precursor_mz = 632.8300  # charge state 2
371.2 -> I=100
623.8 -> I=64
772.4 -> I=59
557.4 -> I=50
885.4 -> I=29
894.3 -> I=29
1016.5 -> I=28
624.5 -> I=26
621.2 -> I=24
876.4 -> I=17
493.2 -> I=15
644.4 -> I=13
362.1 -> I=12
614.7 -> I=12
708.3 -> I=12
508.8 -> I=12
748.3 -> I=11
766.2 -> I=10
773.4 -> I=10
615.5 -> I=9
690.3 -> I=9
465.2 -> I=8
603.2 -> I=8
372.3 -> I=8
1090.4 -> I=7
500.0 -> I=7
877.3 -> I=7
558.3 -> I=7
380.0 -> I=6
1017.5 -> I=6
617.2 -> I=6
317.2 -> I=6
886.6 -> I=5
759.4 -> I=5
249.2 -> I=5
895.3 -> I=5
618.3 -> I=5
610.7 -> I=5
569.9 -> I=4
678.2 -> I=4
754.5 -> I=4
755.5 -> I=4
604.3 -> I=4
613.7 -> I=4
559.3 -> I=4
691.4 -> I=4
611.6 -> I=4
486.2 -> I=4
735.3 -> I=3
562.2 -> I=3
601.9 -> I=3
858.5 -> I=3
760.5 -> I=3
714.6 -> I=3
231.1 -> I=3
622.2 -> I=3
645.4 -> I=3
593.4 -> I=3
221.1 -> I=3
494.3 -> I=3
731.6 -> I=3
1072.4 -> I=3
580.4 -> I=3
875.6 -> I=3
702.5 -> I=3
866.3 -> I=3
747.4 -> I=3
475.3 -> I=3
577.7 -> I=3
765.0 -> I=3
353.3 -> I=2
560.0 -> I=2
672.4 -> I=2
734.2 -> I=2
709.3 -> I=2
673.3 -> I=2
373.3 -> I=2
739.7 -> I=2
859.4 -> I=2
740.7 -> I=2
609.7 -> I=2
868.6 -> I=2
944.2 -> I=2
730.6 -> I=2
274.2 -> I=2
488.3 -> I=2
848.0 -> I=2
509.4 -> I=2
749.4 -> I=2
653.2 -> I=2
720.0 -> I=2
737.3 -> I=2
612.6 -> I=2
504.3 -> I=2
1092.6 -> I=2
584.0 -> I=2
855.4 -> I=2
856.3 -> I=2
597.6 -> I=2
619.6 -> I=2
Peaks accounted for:
y2	274.2
y3	371.2
y4	557.4
y5	644.4
y6	772.4
y7	885.4
y8	1016.5
y8^2	508.8
b2	249.2
b4	493.2
b5	621.2
b6	708.3
b7	894.3
b9	1090.4
b2-18	231.1
b3-18	362.1
b5-18	603.2
b6-18	690.3
b7-18	876.4
a2	221.1
a4	465.2
parent-18^2	623.8
y3 M+1	372.3
b4 M+1	494.3
y4 M+1	558.3
b5 M+1	622.2
y5 M+1	645.4
b6 M+1	709.3
y6 M+1	773.4
y7 M+1	886.6
b7 M+1	895.3
y8 M+1	1017.5
Possible identities: {"FTMLQSWPVR": 0.99}
Modifications: none
Formula: C59H89N15O14S
Calculated mass: 1263.6434 Da
Precursor mass error: +1.6 ppm
Matched intensity: 68%
Cleavages seen: 8 of 9
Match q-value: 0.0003
Taxon: Pisum sativum
Precursor neutral mass: 1263.645 Da

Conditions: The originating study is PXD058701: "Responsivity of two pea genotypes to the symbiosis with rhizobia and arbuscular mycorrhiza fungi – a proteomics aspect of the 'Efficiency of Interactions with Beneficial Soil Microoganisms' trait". Sample origin: Lathyrus oleraceus. Recorded for this sample: strain: k-3358 (low responsive); material: root; treatment: non-inoculated control; time: 4 weeks growth; medium: non-sterile soil. Proteolysis was carried out with trypsin. Spectra were acquired by CID fragmentation; the instrument was LTQ Orbitrap. The fragment scans are low resolution (about ±0.5 m/z).